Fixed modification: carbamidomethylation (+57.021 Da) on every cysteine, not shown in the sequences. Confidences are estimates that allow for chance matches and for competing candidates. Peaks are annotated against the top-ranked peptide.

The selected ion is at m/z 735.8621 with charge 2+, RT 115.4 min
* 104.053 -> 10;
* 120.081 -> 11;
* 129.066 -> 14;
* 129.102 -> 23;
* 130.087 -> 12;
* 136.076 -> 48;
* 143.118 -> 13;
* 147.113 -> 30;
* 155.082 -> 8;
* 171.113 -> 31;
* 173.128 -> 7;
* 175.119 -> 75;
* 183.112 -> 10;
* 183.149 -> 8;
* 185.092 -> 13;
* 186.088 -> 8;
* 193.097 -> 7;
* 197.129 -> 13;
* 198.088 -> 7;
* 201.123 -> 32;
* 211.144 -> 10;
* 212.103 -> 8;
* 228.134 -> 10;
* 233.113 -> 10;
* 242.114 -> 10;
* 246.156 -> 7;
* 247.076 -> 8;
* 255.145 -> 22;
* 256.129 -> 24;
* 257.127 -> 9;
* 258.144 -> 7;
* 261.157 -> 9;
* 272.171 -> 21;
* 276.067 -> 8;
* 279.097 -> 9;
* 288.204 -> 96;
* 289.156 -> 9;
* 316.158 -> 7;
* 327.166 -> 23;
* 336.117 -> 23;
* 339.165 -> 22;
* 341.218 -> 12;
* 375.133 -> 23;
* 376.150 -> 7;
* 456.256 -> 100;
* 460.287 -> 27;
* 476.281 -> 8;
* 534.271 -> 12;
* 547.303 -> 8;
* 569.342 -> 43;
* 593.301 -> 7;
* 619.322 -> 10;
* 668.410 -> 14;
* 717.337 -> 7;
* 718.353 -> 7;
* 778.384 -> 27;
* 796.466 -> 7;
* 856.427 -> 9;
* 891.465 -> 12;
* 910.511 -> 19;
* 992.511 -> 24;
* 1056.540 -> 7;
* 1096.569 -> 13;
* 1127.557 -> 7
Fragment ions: 104.053 -> M immonium | 175.119 -> y1+ | 247.076 -> b2+ | 255.145 -> y2-NH3+ | 272.171 -> y2+ | 341.218 -> QVL internal | 375.133 -> b3+ | 456.256 -> y4+ | 569.342 -> y5+ | 668.410 -> y6+ | 796.466 -> y7+ | 910.511 -> y8+ | 1096.569 -> y10+
Possible sequences:
1) MDQGENQVLPSPR	secure, 99%
Explained intensity: 32%
Bond coverage: 9 of 12
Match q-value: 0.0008

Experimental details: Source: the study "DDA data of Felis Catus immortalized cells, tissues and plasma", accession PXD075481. The biological source of the sample is Felis catus. Experimental condition: material: brain tissue; health: healthy. enzyme=trypsin. Recorded with HCD fragmentation (instrument: Q Exactive HF).